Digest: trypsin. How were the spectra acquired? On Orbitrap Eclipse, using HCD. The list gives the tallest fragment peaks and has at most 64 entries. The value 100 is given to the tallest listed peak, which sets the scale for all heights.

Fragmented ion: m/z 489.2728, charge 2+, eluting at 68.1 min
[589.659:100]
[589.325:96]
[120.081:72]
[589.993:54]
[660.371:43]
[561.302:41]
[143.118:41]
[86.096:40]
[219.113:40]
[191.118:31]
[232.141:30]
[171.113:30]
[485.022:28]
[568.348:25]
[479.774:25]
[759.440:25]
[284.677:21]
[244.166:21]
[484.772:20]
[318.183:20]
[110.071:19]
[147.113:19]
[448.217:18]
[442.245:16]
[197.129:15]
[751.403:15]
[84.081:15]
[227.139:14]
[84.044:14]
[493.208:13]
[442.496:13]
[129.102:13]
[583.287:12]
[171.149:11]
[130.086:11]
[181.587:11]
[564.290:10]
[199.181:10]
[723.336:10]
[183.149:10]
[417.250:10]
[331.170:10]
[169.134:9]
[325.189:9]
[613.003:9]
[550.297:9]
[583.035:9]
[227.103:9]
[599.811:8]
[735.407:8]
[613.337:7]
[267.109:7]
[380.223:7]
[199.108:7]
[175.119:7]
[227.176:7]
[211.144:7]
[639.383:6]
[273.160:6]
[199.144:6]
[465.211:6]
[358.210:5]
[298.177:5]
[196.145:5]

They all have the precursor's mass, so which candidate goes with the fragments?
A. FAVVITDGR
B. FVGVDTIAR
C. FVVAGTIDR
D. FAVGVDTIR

Answer: A

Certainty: very high, 99%
Peak labels: y1 (175.119), y2 (232.141), y4 (448.217), y5 (561.302), y6 (660.371), y7 (759.440), y7²⁺ (380.223), b2 (219.113), b3 (318.183), b4 (417.250), a2 (191.118), immonium L/I (86.096), immonium F (120.081)